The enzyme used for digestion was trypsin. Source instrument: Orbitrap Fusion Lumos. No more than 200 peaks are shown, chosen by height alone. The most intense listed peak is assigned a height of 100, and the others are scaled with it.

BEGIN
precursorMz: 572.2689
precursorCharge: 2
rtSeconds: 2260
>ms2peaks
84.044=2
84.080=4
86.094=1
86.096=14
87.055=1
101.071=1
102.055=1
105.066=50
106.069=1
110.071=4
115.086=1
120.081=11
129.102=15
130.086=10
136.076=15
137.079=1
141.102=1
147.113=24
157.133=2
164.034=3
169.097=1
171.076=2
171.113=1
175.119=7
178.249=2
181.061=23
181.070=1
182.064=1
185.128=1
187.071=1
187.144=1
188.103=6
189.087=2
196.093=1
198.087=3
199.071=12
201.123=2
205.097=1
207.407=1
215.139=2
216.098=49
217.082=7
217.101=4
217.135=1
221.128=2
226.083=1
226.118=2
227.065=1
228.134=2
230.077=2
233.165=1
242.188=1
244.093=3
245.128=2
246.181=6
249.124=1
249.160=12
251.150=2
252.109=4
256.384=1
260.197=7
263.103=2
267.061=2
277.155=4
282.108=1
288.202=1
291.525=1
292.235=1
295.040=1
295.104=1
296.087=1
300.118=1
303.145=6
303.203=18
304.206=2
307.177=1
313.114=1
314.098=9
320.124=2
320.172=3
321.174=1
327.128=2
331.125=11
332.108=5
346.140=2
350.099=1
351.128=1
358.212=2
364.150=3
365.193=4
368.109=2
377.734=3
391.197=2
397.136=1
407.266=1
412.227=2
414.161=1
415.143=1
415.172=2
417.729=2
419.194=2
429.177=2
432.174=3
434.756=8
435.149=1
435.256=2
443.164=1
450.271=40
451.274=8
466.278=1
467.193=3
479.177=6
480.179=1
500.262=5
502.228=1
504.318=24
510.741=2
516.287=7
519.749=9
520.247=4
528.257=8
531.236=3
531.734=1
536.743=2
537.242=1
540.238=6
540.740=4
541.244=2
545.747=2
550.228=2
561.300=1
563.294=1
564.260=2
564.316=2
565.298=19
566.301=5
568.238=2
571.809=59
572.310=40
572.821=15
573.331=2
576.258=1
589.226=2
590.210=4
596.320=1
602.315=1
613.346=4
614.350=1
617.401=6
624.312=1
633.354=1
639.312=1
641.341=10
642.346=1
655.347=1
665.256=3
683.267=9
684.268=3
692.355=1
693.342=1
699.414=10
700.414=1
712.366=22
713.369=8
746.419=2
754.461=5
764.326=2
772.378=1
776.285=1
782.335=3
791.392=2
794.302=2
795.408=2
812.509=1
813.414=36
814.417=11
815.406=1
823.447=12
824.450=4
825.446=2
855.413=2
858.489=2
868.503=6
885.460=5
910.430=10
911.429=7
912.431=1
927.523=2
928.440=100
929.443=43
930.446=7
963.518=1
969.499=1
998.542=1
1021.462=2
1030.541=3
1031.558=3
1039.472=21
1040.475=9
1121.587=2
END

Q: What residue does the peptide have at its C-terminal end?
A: Lysine, i.e. K.

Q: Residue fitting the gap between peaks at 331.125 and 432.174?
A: Spacing 101.049 -> threonine (T), residue mass 101.048.

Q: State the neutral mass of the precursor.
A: 1142.523 Da, from (m/z − 1.00728) × 2.

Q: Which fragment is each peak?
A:
- 84.04: imm. Q-NH3
- 84.08: imm. K-NH3
- 101.07: imm. Q
- 120.08: imm. F
- 129.10: y(1)-H2O
- 130.09: y(1)-NH3
- 147.11: y(1)
- 188.10: a(2)
- 189.09: int(DT-CO)
- 198.09: b(2)-H2O
- 199.07: b(2)-NH3
- 205.10: int(FG)
- 216.10: b(2)
- 217.08: int(DT)
- 217.10: b(2) 13C
- 221.13: int(TF-CO)
- 244.09: int(QD)
- 246.18: y(2)
- 249.12: int(TF)
- 263.10: int(FD)
- 303.20: y(3)
- 304.21: y(3) 13C
- 313.11: b(3)-H2O
- 314.10: b(3)-NH3
- 320.12: int(DFG)
- 331.13: b(3)
- 346.14: int(DTF-H2O)
- 364.15: int(DTF)
- 414.16: b(4)-H2O
- 415.14: b(4)-NH3
- 419.19: int(DFGV)
- 432.17: b(4)
- 450.27: y(4)
- 451.27: y(4) 13C
- 467.19: int(FDFG)
- 479.18: int(DTFD)
- 480.18: int(DTFD) 13C
- 519.75: y(9)-H2O 2+
- 520.25: y(9)-H2O 2+ 13C
- 565.30: y(5)
- 566.30: y(5) 13C
- 712.37: y(6)
- 713.37: y(6) 13C
- 795.41: y(7)-H2O
- 813.41: y(7)
- 814.42: y(7) 13C
- 910.43: y(8)-H2O
- 911.43: y(8)-H2O 13C
- 912.43: y(8)-H2O 13C2
- 928.44: y(8)
- 929.44: y(8) 13C
- 930.45: y(8) 13C2
- 1039.47: y(9)-NH3
- 1040.48: y(9)-NH3 13C

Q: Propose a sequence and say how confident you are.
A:
- SQDTFDFGVK | 0.99
Likely interfering peptide: LYNHIPFLK/2 at m/z 572.83, with y(2) 260.20, b(2) 277.16, b(3) 391.20, y(3) 407.27, y(4) 504.32, b(4) 528.26, y(5) 617.40, b(5) 641.34, y(6) 754.46, y(7) 868.50, b(7) 885.46, b(8) 998.54